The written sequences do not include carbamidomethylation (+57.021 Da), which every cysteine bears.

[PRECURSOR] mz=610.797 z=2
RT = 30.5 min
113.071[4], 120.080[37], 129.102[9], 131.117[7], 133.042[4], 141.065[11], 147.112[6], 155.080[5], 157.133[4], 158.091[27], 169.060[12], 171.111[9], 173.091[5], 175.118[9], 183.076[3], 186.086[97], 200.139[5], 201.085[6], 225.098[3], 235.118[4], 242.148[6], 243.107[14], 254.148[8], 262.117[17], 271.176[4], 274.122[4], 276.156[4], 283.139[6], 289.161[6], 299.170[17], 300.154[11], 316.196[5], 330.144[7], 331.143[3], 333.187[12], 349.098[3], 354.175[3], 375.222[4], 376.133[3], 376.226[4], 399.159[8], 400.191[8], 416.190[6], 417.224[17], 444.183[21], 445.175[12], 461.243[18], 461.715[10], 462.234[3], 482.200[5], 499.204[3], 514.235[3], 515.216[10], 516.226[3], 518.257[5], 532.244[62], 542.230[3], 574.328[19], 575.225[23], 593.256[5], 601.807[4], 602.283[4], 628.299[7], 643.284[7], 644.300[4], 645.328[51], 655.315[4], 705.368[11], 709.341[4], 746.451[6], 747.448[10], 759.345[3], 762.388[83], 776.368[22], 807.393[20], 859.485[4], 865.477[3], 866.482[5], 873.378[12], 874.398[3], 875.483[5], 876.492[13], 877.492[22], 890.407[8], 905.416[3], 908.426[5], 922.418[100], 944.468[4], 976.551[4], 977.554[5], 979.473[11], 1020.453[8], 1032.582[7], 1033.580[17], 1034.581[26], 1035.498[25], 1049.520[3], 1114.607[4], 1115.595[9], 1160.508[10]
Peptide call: ANICGMIQGTR
Estimated probability: 0.99
Mods: only the fixed ones
Cleavages seen: 8 of 10
Protein: Meprin A subunit alpha (MEP1A, Q16819)
Residues: 274-284
Order not fixed by the main ion series: A1-N2, G9-T10
Fragment assignments:
- y1 +R, 175.12
- y3 +GT, 333.19
- y4 +Q, 461.24
- y5 +I, 574.33
- y6 +M, 705.37
- y7 +G, 762.39
- y8 +C, 922.42
- y8++, 461.72
- y9 +I, 1035.50
- y9++, 518.26
- b2 +AN, 186.09
- b3 +I, 299.17
- b5 +CG, 516.23
- b2-NH3, 169.06
- a2, 158.09
- a3, 271.18
- prec-NH3++, 602.28
- internal ICG, 331.14
- internal CGM, 349.10
- immonium C(cam), 133.04

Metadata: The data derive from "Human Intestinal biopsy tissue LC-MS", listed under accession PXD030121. The sample comes from Homo sapiens. The sample: material: colon biopsy tissue; clinical group: severe ulcerative colitis; treatment: none (no infliximab history). Enzyme: trypsin. MS instrument: Orbitrap Exploris 480 | fragmentation: HCD.